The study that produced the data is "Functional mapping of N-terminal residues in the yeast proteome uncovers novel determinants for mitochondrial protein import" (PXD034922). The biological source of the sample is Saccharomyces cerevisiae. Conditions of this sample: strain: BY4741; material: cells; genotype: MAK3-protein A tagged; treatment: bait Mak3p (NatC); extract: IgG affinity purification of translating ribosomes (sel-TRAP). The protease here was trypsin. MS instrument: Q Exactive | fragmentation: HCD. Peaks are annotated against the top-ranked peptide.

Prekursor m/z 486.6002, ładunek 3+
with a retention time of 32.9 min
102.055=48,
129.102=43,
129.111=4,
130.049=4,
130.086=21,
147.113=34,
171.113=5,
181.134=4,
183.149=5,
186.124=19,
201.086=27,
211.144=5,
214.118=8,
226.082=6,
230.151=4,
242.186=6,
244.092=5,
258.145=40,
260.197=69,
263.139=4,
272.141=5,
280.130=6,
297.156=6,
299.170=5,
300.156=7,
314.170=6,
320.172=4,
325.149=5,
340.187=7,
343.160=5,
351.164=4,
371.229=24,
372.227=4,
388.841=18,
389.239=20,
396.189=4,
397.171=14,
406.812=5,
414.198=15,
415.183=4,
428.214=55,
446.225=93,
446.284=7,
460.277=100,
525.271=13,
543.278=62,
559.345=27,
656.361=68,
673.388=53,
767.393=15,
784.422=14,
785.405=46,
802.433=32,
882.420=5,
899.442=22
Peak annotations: y1 147.113; y2 260.197; y3 389.239; y4 460.277; y5 559.345; y6 673.388; y7 802.433; b2 230.151; b4 446.225; b5 543.278; b5^2 272.141; b6 656.361; b7 785.405; b8 899.442; y1-H2O 129.102; y1-NH3 130.086; y2-H2O 242.186; y3-H2O 371.229; y7-H2O 784.422; b4-H2O 428.214; b5-H2O 525.271; b5-H2O^2 263.139; b6-NH3^2 320.172; b7-H2O 767.393; b8-NH3 882.420; internal-VA 171.113; internal-PL-CO 183.149; internal-NV-CO 186.124; internal-AE 201.086; internal-PL 211.144; internal-NV 214.118; internal-EN-H2O 226.082; internal-EN 244.092; internal-VAE 300.156; internal-AEL 314.170; internal-ENV-H2O 325.149; internal-PLE 340.187; internal-ENV 343.160; internal-ENVA 414.198; internal-TESP 415.183; imm(E) 102.055
Top candidate: KTESPLENVAELK
Est. probability: 0.99
Next best: none close
Modified residues: none; Error: +1.0 ppm; Share of listed intensity explained: 89%; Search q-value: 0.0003; Taxon: Saccharomyces cerevisiae; Neutral mass: 1456.779 Da; Stretches of unproven order: K1-T2, E3-S4